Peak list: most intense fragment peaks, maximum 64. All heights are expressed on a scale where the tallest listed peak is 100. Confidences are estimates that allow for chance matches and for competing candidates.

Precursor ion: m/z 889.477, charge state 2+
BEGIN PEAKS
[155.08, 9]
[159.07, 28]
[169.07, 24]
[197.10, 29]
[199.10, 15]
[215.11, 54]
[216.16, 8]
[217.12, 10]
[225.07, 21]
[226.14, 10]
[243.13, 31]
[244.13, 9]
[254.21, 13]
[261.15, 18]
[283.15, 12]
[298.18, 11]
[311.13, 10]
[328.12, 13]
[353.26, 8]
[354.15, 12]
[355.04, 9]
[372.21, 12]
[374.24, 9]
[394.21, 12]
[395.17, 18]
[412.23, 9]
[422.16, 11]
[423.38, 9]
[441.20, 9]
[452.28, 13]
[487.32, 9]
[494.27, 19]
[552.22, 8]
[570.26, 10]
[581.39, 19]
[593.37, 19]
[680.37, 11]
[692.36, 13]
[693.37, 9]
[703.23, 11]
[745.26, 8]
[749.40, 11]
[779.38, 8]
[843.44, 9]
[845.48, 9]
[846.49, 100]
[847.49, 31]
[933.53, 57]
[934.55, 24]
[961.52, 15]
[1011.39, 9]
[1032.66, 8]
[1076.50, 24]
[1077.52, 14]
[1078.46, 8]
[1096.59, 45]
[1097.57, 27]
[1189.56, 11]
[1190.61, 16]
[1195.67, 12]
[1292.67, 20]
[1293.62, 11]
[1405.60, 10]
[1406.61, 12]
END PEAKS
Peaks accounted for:
y1 155.08
y2 254.21
y3 353.26
y4 452.28
y5 581.39
y7 749.40
y8 846.49
y9 933.53
y10 1096.59
y11 1195.67
y12 1292.67
y14 1406.61
b2 243.13
b3 372.21
b8 845.48
b2-H2O 225.07
b3-H2O 354.15
b10-H2O 1011.39
a2 215.11
y8 M+1 847.49
y9 M+1 934.55
y10 M+1 1097.57
y12 M+1 1293.62
Peptide call: LEEGGPVYSPPAEVVVK(+8) 0.99
Modified residues: a heavy SILAC label on K17
Calculated monoisotopic mass: 1776.9389 Da
Intensity explained: 52%
Protein's organism: Homo sapiens
Measured neutral mass: 1776.939 Da
Order taken from the database: L1-E2, P11-A12

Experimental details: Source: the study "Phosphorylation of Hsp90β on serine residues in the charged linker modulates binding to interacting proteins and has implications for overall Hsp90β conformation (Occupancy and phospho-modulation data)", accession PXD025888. Organism: Homo sapiens. Data acquired on Orbitrap Fusion. Fragment masses are of low resolution, good to about 0.5 m/z.